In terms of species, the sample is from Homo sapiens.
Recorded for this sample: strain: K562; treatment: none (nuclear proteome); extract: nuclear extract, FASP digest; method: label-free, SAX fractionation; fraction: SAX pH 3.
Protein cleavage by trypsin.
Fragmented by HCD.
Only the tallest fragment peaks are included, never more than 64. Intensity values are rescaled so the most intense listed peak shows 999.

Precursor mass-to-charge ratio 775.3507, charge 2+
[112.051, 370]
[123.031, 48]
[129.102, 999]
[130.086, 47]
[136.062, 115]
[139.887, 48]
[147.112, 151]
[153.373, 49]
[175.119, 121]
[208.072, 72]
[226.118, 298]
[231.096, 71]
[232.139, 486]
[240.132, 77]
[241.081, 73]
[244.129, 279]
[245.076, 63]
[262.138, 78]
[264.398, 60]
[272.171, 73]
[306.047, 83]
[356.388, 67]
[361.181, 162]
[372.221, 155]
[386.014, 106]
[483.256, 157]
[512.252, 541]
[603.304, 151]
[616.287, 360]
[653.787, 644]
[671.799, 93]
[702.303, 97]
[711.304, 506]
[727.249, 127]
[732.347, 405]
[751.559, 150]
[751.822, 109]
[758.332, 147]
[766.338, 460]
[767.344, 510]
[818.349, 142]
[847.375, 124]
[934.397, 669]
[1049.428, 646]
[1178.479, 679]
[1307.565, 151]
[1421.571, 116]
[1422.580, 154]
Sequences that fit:
1. KDKEDSDELEEGR: 0.99
Explained intensity: 61% | Cleavages seen: 11 of 12 | Source protein: REST corepressor 2 (RCOR2, Q8IZ40) | Observed mass: 1548.687 Da | Residues the ladder does not order: L9-E10
Identified fragments: y1 = 175.119, b2-H2O = 226.118, y2 = 232.139, b2 = 244.129, ED internal = 245.076, y3 = 361.181, b3 = 372.221, b4-H2O = 483.256, y5 = 603.304, b5 = 616.287, y11^2 = 653.787, y12-H2O^2 = 702.303, y12^2 = 711.304, y6 = 732.347, parent-H2O^2 = 766.338, b7 = 818.349, y7 = 847.375, y8 = 934.397, y9 = 1049.428, y10 = 1178.479, y12 = 1421.571, y12 isotope = 1422.580